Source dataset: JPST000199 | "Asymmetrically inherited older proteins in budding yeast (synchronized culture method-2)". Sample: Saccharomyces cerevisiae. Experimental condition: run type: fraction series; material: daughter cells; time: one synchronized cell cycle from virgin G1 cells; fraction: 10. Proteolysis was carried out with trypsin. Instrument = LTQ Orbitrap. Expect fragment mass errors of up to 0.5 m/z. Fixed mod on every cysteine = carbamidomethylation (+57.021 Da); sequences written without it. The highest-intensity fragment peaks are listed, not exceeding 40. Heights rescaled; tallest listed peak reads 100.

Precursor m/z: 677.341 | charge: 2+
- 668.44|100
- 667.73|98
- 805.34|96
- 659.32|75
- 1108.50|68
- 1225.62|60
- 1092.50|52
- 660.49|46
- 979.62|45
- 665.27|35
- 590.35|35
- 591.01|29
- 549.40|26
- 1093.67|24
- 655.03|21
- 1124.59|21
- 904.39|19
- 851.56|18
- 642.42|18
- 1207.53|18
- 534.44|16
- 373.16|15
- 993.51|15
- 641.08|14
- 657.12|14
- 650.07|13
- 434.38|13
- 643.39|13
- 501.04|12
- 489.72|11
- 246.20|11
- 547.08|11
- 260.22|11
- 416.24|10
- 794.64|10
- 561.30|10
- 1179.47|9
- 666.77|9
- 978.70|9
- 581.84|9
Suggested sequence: KTGYVPTMDDVK
ID confidence: 0.99
Explained intensity: 39% | Backbone bonds with an ion: 8 of 11 | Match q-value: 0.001 | Source protein: ISWI chromatin-remodeling complex ATPase ISW1 (ISW1, P38144) | Residues whose order the peaks leave open: P6-D9
Ions assigned: 246.20 y2 | 534.44 y9++ | 549.40 b5 | 668.44 precursor-H2O++ | 805.34 y7 | 904.39 y8 | 993.51 b9 | 1108.50 b10 | 1124.59 y10 | 1207.53 b11 | 1225.62 y11